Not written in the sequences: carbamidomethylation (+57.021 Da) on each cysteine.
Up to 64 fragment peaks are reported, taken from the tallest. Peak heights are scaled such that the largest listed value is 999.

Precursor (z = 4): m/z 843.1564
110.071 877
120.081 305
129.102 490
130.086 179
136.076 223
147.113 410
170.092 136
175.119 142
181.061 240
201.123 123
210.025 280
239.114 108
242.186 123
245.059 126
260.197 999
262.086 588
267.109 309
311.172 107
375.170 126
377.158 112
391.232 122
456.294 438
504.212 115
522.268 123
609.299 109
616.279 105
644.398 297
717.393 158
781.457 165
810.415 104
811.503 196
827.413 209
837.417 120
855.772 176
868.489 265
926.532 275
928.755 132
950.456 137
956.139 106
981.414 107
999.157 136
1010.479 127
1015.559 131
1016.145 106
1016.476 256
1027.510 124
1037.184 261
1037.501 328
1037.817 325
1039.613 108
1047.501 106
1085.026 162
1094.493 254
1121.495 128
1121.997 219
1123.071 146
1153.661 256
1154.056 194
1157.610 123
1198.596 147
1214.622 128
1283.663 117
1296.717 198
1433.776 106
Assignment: NM(+15.99)LEDWHDAEQIREESLELFSHGLVDLK
How sure: very likely
Also possible: none
Modified residues: oxidation on M2; Elemental formula: C147H225N39O50S; Calculated monoisotopic mass: 3368.5983 Da; Mass error: -0.5 ppm; Share of listed intensity explained: 46%; Organism: Prevotella intermedia; Order not shown by the fragments: N1-M2, D5-W6, D8-E18, G23-D26
Assigned peaks:
110.071 877 imm(H)
120.081 305 imm(F)
129.102 490 y1-H2O
130.086 179 y1-NH3
136.076 223 ?
147.113 410 y1
170.092 136 ?
175.119 142 ?
181.061 240 ?
201.123 123 ?
210.025 280 ?
239.114 108 ?
242.186 123 y2-H2O
245.059 126 b2-NH3
260.197 999 y2
262.086 588 b2
267.109 309 ?
311.172 107 b3-CH4SO
375.170 126 b3
377.158 112 ?
391.232 122 y7^2
456.294 438 ?
504.212 115 b4
522.268 123 ?
609.299 109 ?
616.279 105 ?
644.398 297 y6
717.393 158 ?
781.457 165 y7
810.415 104 ?
811.503 196 ?
827.413 209 ?
837.417 120 ?
855.772 176 y22^3
868.489 265 y8
926.532 275 ?
928.755 132 ?
950.456 137 ?
956.139 106 y24^3
981.414 107 ?
999.157 136 y25^3
1010.479 127 ?
1015.559 131 y9
1016.145 106 ?
1016.476 256 ?
1027.510 124 ?
1037.184 261 ?
1037.501 328 ?
1037.817 325 ?
1039.613 108 ?
1047.501 106 ?
1085.026 162 ?
1094.493 254 ?
1121.495 128 b18^2
1121.997 219 b18^2 isotope
1123.071 146 ?
1153.661 256 ?
1154.056 194 ?
1157.610 123 ?
1198.596 147 ?
1214.622 128 y21^2
1283.663 117 ?
1296.717 198 ?
1433.776 106 ?

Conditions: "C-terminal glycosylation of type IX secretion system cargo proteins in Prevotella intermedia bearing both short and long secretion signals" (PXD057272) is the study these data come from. Derived from Prevotella intermedia ATCC 25611 = DSM 20706. Conditions of this sample: strain: ATCC 25611; medium: brain-heart infusion and tryptic soy broth with hemin, vitamin K and cysteine; time: 24 h growth. Proteins were digested with trypsin. Mass spectrometer: Orbitrap Fusion Lumos.